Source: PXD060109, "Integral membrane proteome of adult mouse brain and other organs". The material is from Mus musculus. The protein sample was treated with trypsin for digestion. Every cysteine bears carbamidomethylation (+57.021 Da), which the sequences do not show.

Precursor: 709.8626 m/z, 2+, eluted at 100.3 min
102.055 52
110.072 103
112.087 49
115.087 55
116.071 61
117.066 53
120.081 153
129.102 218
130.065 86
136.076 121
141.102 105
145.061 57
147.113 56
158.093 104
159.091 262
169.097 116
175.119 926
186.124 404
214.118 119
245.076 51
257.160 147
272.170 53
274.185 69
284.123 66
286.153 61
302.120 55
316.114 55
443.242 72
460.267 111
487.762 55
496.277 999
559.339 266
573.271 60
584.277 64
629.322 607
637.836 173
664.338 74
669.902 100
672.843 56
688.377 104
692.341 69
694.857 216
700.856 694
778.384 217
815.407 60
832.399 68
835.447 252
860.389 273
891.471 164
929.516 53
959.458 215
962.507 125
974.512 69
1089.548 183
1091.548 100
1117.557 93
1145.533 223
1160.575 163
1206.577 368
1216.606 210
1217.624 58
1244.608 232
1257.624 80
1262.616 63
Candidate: GSPADRFEVWVR
How sure: 99%
Mods: none | Molecular formula: C64H95N19O18 | Theoretical neutral mass: 1417.7102 Da | Precursor error: +0.3 ppm | Backbone bonds with an ion: 8 of 11 | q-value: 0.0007 | Organism: Mus musculus | Measured neutral mass: 1417.711 Da | Peptide ends: one end was not made by the enzyme | Order not fixed by the main ion series: G1-S2, P3-D5
Fragment annotation: {"imm. E": 102.055, "imm. R-NH3": 112.087, "a2": 117.066, "imm. F": 120.081, "int PA-CO": 141.102, "b2": 145.061, "y1-NH3": 158.093, "imm. W": 159.091, "int PA": 169.097, "y1": 175.119, "a3": 214.118, "y2-NH3": 257.160, "y2": 274.185, "int PAD": 284.123, "int VW": 286.153, "y3-NH3": 443.242, "y3": 460.267, "y7-NH3²⁺": 487.762, "y7²⁺": 496.277, "y4": 559.339, "b10²⁺": 573.271, "b6": 584.277, "y10-NH3²⁺": 629.322, "y10²⁺": 637.836, "y11-NH3²⁺": 672.843, "y5": 688.377, "p-H2O²⁺": 700.856, "a8": 832.399, "y6": 835.447, "b8": 860.389, "b9": 959.458, "y7-NH3": 974.512, "y8-NH3": 1089.548, "b10": 1145.533, "y9-NH3": 1160.575, "a11": 1216.606, "b11": 1244.608, "y10-NH3": 1257.624}